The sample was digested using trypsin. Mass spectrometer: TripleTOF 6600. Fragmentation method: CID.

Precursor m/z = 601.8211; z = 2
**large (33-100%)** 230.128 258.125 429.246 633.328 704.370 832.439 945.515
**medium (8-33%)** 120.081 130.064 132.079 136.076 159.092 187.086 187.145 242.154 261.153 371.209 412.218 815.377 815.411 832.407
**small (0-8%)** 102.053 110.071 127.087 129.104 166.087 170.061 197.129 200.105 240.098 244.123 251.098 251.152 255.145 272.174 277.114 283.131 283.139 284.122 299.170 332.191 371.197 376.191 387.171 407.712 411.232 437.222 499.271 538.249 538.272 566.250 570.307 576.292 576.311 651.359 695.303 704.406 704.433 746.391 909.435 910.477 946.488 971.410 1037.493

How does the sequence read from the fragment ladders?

Precursor m/z 601.8211 at 2+ works out to 1201.628 Da neutral mass.

Start at 19.018 (water plus a proton) and follow the y series from the C-terminus:
y2 261.153: +242.135 = maybe E + L/I, or K + N; order not shown
y3 332.191: +71.038 = A
y4 429.246: +97.055 = P
y5 576.311: +147.065 = F
y6 633.328: +57.017 = G
y7 704.370: +71.042 = A
y8 832.439: +128.069 = Q
y9 945.515: +113.076 = L/I
Difference between MH+ and the last y ion: 257.12 = maybe A + W, or E + K, or E + Q; order not shown

The b series is read from the N-terminus and starts from a proton (1.007):
b2 258.125: +257.118 = maybe A + W, or E + K, or E + Q; order not shown
b3 371.209: +113.084 = L/I
b4 499.271: +128.062 = Q
b5 570.307: +71.036 = A

These singly charged ions give only part of the sequence: [257.118 Da]LQAGFPA[242.135 Da]. L is written for L/I.

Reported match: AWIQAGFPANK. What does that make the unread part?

Gap 257.118 -> AW (257.116)
Gap 242.135 -> NK (242.138)
Whole peptide: calculated 1201.624 Da, measured 1201.628.

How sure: very strong, 99%
Explained peaks: 120.081 is imm F, 129.104 is y1-H2O, 159.092 is imm W, 200.105 is int QA, 230.128 is a2, 258.125 is b2, 261.153 is y2, 283.139 is int PAN, 332.191 is y3, 371.209 is b3, 412.218 is y4-NH3, 429.246 is y4, 499.271 is b4, 570.307 is b5, 576.311 is y5, 633.328 is y6, 704.370 is y7, 815.411 is y8-NH3, 832.439 is y8, 945.515 is y9